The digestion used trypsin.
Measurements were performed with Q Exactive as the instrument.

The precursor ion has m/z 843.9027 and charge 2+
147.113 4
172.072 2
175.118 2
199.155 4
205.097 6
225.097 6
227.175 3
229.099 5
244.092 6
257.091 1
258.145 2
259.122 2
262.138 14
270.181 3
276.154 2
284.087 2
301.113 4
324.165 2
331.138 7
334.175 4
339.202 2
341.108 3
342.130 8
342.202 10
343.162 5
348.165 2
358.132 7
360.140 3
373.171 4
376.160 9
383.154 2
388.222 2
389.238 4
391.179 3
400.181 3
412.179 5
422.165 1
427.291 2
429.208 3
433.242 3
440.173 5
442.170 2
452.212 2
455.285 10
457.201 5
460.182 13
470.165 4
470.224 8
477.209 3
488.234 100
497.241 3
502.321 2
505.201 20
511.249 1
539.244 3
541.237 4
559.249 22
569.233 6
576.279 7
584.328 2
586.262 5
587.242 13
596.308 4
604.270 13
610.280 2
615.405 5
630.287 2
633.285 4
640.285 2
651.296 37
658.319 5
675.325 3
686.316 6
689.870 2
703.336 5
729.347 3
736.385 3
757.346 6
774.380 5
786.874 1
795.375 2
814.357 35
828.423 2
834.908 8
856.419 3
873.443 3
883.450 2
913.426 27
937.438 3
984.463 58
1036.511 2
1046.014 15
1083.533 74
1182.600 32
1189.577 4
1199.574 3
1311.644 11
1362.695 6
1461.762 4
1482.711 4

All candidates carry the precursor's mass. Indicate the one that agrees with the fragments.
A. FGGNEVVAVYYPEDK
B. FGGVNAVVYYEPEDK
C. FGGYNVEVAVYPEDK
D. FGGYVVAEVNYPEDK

A, sequence FGGNEVVAVYYPEDK. Count the b and y ions that match: 21 for A, 7 for B, 10 for C and 9 for D.

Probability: 99%
Ion assignments:
ion	m/z
y(4)	488.234
y(9)	1083.533
y(8)	984.463
y(5)	651.296
y(6)	814.357
y(10)	1182.600
y(7)	913.426
b(5)	505.201
y(2)	262.138
b(6)-NH3	587.242
b(6)	604.270
y(11)	1311.644
b(4)	376.160
y(4)-H2O	470.224
PED internal	342.130
a(6)	576.279
GGNE internal	358.132
b(2)	205.097
b(7)-NH3	686.316
b(8)-NH3	757.346
NE internal	244.092
b(7)	703.336
NEV internal	343.162
b(8)	774.380
b(6)-H2O	586.262
y(1)	147.113
GNE internal	301.113
AVY internal	334.175
y(13)	1482.711
y(5)-H2O	633.285
y(3)-H2O	373.171
b(9)	873.443
a(5)	477.209
VVA internal	270.181
b(11)	1199.574
VAVY internal	433.242
b(9)-NH3	856.419
AVYY internal	497.241
GNEV internal	400.181
y(3)	391.179
GN internal	172.072
b(10)	1036.511
a(4)	348.165